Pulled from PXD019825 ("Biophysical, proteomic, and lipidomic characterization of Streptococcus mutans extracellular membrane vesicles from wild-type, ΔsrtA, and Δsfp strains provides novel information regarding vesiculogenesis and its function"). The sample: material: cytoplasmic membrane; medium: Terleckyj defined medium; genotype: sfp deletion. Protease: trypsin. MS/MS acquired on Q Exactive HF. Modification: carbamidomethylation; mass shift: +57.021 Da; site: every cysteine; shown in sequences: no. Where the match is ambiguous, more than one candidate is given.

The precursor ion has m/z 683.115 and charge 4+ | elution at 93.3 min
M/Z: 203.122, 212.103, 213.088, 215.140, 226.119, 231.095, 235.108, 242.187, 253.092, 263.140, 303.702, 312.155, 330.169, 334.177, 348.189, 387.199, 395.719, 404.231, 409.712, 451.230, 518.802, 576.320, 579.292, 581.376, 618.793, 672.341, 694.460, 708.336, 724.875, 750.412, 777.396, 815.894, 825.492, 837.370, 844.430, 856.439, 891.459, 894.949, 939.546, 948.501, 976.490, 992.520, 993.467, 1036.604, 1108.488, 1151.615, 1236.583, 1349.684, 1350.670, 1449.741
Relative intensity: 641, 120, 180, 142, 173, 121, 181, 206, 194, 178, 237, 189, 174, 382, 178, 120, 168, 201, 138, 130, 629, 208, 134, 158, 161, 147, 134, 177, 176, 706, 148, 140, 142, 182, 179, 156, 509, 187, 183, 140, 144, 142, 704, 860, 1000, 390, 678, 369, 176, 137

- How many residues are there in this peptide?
  Residue count: 23.

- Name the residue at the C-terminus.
  Arginine [R].

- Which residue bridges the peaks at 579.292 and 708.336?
  Observed difference: 129.044. Matching residue: glutamate (E). Residue mass: 129.043.

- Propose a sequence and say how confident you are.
  DHKVQNLLAYVVLKDGVEEQFER
Assignment confidence: firm

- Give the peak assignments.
  451.230 (y3), 226.119 (y3++), 579.292 (y4), 708.336 (y5), 837.370 (y6), 993.467 (y8), 1108.488 (y9), 1236.583 (y10), 618.793 (y10++), 1349.684 (y11), 724.875 (y12++), 891.459 (y15++), 253.092 (b2), 409.712 (b7-NH3++), 334.177 (internal-AYV)

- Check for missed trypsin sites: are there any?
  missed=2; after K3 and K14.